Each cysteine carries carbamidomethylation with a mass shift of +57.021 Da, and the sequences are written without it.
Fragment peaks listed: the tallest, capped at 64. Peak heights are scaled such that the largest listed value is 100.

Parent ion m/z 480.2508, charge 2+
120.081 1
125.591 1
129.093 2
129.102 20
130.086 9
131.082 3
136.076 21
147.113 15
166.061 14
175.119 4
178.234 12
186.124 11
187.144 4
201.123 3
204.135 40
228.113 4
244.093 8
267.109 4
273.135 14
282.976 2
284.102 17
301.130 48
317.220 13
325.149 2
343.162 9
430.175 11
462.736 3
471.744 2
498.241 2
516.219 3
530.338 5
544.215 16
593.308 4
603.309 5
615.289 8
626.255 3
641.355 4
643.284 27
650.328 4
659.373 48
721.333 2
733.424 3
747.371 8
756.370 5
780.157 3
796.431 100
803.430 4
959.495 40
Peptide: YHENVLGK
Match probability: 0.99
Modified residues: none; Matched intensity: 81%; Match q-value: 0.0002; Source protein: Small integral membrane protein 12-A (LOC113498679, A0A7E5W1T7); Position in protein: 71-78; Organism: Trichoplusia ni; Observed mass: 958.487 Da
Peak annotations:
120.081 1 unknown
125.591 1 unknown
129.093 2 unknown
129.102 20 y1-H2O
130.086 9 y1-NH3
131.082 3 unknown
136.076 21 imm Y
147.113 15 y1
166.061 14 unknown
175.119 4 unknown
178.234 12 unknown
186.124 11 y2-H2O
187.144 4 unknown
201.123 3 unknown
204.135 40 y2
228.113 4 unknown
244.093 8 int EN
267.109 4 int HE
273.135 14 a2
282.976 2 unknown
284.102 17 unknown
301.130 48 b2
317.220 13 y3
325.149 2 int ENV-H2O
343.162 9 int ENV
430.175 11 b3
462.736 3 unknown
471.744 2 precursor-NH3^2
498.241 2 unknown
516.219 3 a4
530.338 5 unknown
544.215 16 b4
593.308 4 unknown
603.309 5 unknown
615.289 8 a5
626.255 3 b5-NH3
641.355 4 unknown
643.284 27 b5
650.328 4 unknown
659.373 48 y6
721.333 2 unknown
733.424 3 unknown
747.371 8 unknown
756.370 5 b6
780.157 3 unknown
796.431 100 y7
803.430 4 unknown
959.495 40 precursor

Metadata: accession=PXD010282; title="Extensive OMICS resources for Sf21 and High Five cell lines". Species in the dataset: Spodoptera frugiperda and Trichoplusia ni. Conditions of this sample: strain: High Five; material: cells; extract: tryptic peptides, high pH reversed-phase prefractionated; method: MaxQuant Andromeda peak list, HCD FTMS. The enzyme used for digestion was trypsin. Where isotope peaks gave a fragment's charge, it was converted to its singly charged m/z.